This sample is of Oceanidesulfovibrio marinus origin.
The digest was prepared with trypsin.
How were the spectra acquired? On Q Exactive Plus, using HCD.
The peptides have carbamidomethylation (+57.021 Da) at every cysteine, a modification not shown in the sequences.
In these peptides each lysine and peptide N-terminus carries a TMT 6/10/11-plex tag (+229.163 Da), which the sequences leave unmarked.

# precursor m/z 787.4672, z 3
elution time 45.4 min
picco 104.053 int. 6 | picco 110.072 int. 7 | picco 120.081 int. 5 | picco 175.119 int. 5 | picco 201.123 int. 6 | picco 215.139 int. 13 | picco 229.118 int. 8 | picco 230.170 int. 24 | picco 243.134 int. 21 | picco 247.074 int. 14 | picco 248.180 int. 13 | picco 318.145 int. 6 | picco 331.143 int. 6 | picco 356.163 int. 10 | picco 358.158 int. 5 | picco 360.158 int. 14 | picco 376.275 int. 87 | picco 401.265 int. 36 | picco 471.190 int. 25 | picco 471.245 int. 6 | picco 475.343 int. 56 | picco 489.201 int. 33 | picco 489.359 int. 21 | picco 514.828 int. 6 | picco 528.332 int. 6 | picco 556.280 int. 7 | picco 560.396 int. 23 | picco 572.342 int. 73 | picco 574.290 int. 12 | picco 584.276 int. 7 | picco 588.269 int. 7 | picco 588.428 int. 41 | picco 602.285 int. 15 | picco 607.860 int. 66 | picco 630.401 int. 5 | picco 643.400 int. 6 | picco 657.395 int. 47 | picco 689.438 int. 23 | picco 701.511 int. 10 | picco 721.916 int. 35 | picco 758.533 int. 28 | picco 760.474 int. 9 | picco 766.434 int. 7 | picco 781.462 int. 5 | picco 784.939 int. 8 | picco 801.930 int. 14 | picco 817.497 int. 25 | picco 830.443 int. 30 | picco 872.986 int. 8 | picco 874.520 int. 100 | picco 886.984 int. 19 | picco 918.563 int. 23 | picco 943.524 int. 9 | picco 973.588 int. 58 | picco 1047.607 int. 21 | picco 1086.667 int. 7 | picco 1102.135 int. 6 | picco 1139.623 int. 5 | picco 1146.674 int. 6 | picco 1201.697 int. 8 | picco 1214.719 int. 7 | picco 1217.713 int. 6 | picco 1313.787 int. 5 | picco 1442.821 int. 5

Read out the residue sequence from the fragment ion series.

The precursor appears at m/z 787.4672 with charge 3+; its neutral mass is 2359.380 Da.

The y-ion series, read from the C-terminus, with a start of 19.018 (water plus a proton):
y1 376.275: +357.257 = K(+229.16)
y2 475.343: +99.068 = V
y3 588.428: +113.085 = L/I
y4 701.511: +113.083 = L/I
y5 758.533: +57.022 = G
y6 918.563: +160.030 = C(+57.02)
y7 1047.607: +129.044 = E
y8 1146.674: +99.067 = V
y9 1217.713: +71.039 = A
Difference between MH+ and the last y ion: 1142.67 = a stretch of undetermined residues

b ladder from the N-terminus, baseline proton = 1.007:
b? 1214.719: +1213.712 = a stretch of undetermined residues
b? 1313.787: +99.068 = V
b? 1442.821: +129.034 = E

That gives <gap 1142.67>AVECGLLVK; these steps do not settle the rest. Leu and Ile weigh the same, so both are written L.

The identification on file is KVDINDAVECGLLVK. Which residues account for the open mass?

- [TMT6plex]-K[TMT6plex]VDIND: calculated 1142.670, observed 1142.67
The peptide's calculated mass is 2359.375 Da.

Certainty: near certain, 99%
Labelled peaks:
376.275 → y1
572.342 → b6^2
607.860 → b7^2
475.343 → y2
657.395 → b8^2
588.428 → y3
401.265 → b3^2
721.916 → b9^2
830.443 → b11^2
758.533 → y5
230.170 → cleaved tag
918.563 → y6
1047.607 → y7
886.984 → b12^2
801.930 → b10^2
701.511 → y4
943.524 → b13^2
229.118 → int(DI)
1214.719 → b7
331.143 → int(CGL)
514.828 → b5^2
1217.713 → y9
201.123 → int(DI-CO)
1146.674 → y8
781.462 → parent-H2O^3
1313.787 → b8
1442.821 → b9